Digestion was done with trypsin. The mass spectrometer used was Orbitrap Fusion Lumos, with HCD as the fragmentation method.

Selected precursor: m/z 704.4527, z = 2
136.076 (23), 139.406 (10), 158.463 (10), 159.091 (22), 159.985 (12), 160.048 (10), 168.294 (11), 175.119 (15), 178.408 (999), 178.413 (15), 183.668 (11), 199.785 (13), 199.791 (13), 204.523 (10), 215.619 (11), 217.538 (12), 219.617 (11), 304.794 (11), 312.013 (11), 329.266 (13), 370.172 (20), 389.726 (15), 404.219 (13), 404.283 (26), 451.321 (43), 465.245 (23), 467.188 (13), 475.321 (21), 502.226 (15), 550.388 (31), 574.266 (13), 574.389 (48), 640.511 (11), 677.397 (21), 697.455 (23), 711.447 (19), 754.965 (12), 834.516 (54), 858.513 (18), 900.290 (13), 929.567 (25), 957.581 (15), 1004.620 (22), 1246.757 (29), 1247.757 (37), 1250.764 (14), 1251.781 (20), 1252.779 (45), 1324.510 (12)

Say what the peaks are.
[(451.321, "y1 +K(+304.21)"), (550.388, "y2 +V"), (697.455, "y3 +F"), (834.516, "y4 +H"), (1004.620, "y6 +AV"), (404.283, "b1 +(+304.21)-V"), (475.321, "b2 +A"), (574.389, "b3 +V"), (711.447, "b4 +H"), (858.513, "b5 +F"), (957.581, "b6 +V")]

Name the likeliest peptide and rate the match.
(+304.21)-VAVHFVK(+304.21) [near certain]

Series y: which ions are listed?
y1, y2, y3, y4 and y6.

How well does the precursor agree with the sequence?
The mass error is +1.0 ppm, as the calculated m/z is 704.4520.

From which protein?
Protection of telomeres protein 1 (POT1, Q9NUX5), residues 434 to 440.

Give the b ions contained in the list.
b1, b2, b3, b4, b5 and b6.